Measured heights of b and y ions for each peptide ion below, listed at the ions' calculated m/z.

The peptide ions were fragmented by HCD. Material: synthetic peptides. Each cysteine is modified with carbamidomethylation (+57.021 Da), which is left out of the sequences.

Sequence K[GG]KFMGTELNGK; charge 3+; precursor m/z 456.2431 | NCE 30
147.113	20	y1
186.124	10	b2^2+
204.134	42	y2
216.134	4	y4^2+
259.658	1	b3^2+
318.177	60	y3
325.178	10	b4^2+
331.179	15	y6^2+
353.689	2	b5^2+
371.240	14	b2
404.213	5	b6^2+
468.734	3	b7^2+
518.309	27	b3
525.276	6	b8^2+
560.304	100	y5
562.792	21	y10^2+
582.297	6	b9^2+
649.349	27	b4
661.352	43	y6
706.370	11	b5
718.373	95	y7
807.418	5	b6
849.413	17	y8
936.461	6	b7
996.482	31	y9
1049.545	3	b8
1124.577	6	y10

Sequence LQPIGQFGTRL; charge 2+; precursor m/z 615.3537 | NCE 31
242.150	32	b2
339.203	1	b3
446.272	5	y4
494.782	69	y9^2+
549.806	5	b10^2+
593.341	8	y5
721.399	3	y6
778.421	34	y7
891.505	7	y8
988.557	100	y9

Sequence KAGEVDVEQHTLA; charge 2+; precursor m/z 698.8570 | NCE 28
200.139	6	b2
203.139	3	y2
304.187	4	y3
386.203	4	b4
441.246	8	y4
485.272	8	b5
547.267	36	b10^2+
569.304	4	y5
597.791	82	b11^2+
600.299	10	b6
654.333	28	b12^2+
698.347	10	y6
699.367	100	b7
797.415	4	y7
828.410	11	b8
912.442	6	y8
956.468	22	b9
1011.511	4	y9
1093.527	7	b10
1197.575	5	y11
1268.612	5	y12

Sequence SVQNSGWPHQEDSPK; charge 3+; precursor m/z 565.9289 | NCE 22
187.108	30	b2
315.166	9	b3
331.198	3	y3
420.696	2	y7^2+
429.209	2	b4
469.222	21	y8^2+
516.241	3	b5
562.262	7	y9^2+
590.773	15	y10^2+
634.289	19	y11^2+
683.295	2	b12^2+
691.310	56	y12^2+
703.326	2	y6
755.339	100	y13^2+
937.437	9	y8

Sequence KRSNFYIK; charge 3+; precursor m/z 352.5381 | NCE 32
147.113	100	y1
186.621	5	b3^2+
260.197	51	y2
317.177	9	b5^2+
372.235	14	b3
423.260	26	y3
464.256	7	y7^2+
486.278	14	b4
570.329	7	y4
633.347	18	b5
796.410	12	b6

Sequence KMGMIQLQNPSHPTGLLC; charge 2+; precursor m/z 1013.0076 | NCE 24
179.048	3	y1
260.143	3	b2
292.133	5	y2
448.205	6	b4
462.238	2	y4
561.289	13	b5
563.286	2	y5
660.339	64	y6
683.342	3	b12^2+
689.347	9	b6
782.392	10	b14^2+
797.397	8	y7
802.431	14	b7
810.903	8	b15^2+
867.445	48	b16^2+
883.440	2	y16^2+
884.429	3	y8
923.987	100	b17^2+
930.490	17	b8
948.960	8	y17^2+
981.482	34	y9
1044.533	27	b9
1095.525	18	y10
1223.584	9	y11
1228.618	5	b11
1336.668	10	y12
1365.677	39	b12
1464.726	8	y13
1577.810	3	y14
1765.872	2	y16

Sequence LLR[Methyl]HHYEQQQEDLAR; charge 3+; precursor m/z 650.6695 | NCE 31
175.119	20	y1
246.156	15	y2
336.209	65	b5^2+
359.240	53	y3
397.292	15	b3
417.740	76	b6^2+
474.267	28	y4
482.262	100	b7^2+
494.246	8	y8^2+
534.351	56	b4
546.291	84	b8^2+
603.310	50	y5
610.320	63	b9^2+
640.299	10	y10^2+
671.410	88	b5
674.349	20	b10^2+
708.829	34	y11^2+
731.368	74	y6
738.871	13	b11^2+
777.358	10	y12^2+
796.384	52	b12^2+
834.473	20	b6
852.926	5	b13^2+
859.427	61	y7
963.516	29	b7
987.485	58	y8
1091.574	11	b8
1116.528	55	y9
1279.591	29	y10

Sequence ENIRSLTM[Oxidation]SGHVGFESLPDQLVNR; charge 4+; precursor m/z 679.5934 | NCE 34
175.119	24	y1
244.093	9	b2
289.162	12	y2
388.230	27	y3
421.230	58	y7^2+
501.314	22	y4
600.310	5	b5
621.798	32	b11^2+
629.373	46	y5
659.344	9	y11^2+
671.333	24	b12^2+
699.843	23	b13^2+
744.400	39	y6
773.378	18	b14^2+
814.442	11	b7
837.899	32	b15^2+
841.453	100	y7
881.415	32	b16^2+
937.957	7	b17^2+
961.477	5	b8
1105.531	13	b10
1242.590	8	b11

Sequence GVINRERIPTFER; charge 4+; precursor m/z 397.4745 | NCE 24
157.097	2	b2
175.119	1	y1
304.162	1	y2
439.906	6	y10^3+
451.230	2	y3
469.780	2	b8^2+
471.593	6	b12^3+
477.600	100	y11^3+
510.623	2	y12^3+
568.830	1	b10^2+

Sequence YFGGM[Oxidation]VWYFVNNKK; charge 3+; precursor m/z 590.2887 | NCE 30
147.113	13	y1
275.208	8	y2
311.139	31	b2
375.219	3	y6^2+
389.251	5	y3
456.751	5	y7^2+
503.294	36	y4
549.790	5	y8^2+
572.217	5	b5
599.324	8	y9^2+
602.362	36	y5
671.286	13	b6
672.842	3	y10^2+
701.353	5	y11^2+
729.864	90	y12^2+
749.430	72	y6
803.398	33	y13^2+
857.365	10	b7
912.494	100	y7
1098.573	74	y8
1197.641	15	y9